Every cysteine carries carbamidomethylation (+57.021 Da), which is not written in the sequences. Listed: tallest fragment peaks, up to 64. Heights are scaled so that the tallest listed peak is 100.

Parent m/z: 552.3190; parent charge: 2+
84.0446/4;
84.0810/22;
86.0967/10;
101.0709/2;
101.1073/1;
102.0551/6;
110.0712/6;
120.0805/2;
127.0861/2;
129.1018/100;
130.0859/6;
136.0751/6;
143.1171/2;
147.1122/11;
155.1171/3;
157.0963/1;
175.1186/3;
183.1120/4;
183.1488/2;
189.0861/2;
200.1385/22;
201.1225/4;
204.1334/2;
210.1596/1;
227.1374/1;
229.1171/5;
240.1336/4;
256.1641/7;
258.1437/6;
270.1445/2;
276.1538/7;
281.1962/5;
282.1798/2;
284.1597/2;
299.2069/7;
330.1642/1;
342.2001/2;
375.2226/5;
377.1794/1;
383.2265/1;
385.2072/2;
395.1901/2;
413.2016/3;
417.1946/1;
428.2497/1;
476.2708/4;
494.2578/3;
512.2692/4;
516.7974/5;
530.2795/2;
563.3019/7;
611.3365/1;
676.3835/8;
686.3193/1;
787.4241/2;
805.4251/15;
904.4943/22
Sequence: AKVELSTVEK
Conf.: 99%
Modifications: none
Chemical formula: C48H86N12O17
Theoretical neutral mass: 1102.6234 Da
Explained intensity: 82%
Protein match: Chaperone protein dnaK (dnaK, A0T0H7)
Protein positions: 264-273
Precursor neutral mass: 1102.623 Da
Peak identities:
84.0446/4 immonium E-H2O;
84.0810/22 immonium K-NH3;
86.0967/10 immonium L/I;
101.0709/2 n/a;
101.1073/1 immonium K;
102.0551/6 immonium E;
110.0712/6 n/a;
120.0805/2 n/a;
127.0861/2 n/a;
129.1018/100 y1-H2O;
130.0859/6 y1-NH3;
136.0751/6 n/a;
143.1171/2 n/a;
147.1122/11 y1;
155.1171/3 n/a;
157.0963/1 n/a;
175.1186/3 n/a;
183.1120/4 b2-NH3;
183.1488/2 n/a;
189.0861/2 internal-ST;
200.1385/22 b2;
201.1225/4 internal-LS;
204.1334/2 n/a;
210.1596/1 n/a;
227.1374/1 n/a;
229.1171/5 internal-VE;
240.1336/4 n/a;
256.1641/7 n/a;
258.1437/6 y2-H2O;
270.1445/2 n/a;
276.1538/7 y2;
281.1962/5 b3-H2O;
282.1798/2 b3-NH3;
284.1597/2 n/a;
299.2069/7 b3;
330.1642/1 internal-ELS;
342.2001/2 internal-VEL;
375.2226/5 y3;
377.1794/1 n/a;
383.2265/1 n/a;
385.2072/2 n/a;
395.1901/2 n/a;
413.2016/3 n/a;
417.1946/1 internal-STVE;
428.2497/1 b4;
476.2708/4 y4;
494.2578/3 n/a;
512.2692/4 n/a;
516.7974/5 y9++;
530.2795/2 n/a;
563.3019/7 y5;
611.3365/1 b6-NH3;
676.3835/8 y6;
686.3193/1 n/a;
787.4241/2 y7-H2O;
805.4251/15 y7;
904.4943/22 y8

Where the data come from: The sample analysed here came from Phaeodactylum tricornutum. Sample details: material: cells. Proteolysis: trypsin. The mass spectrometer was Q Exactive Plus.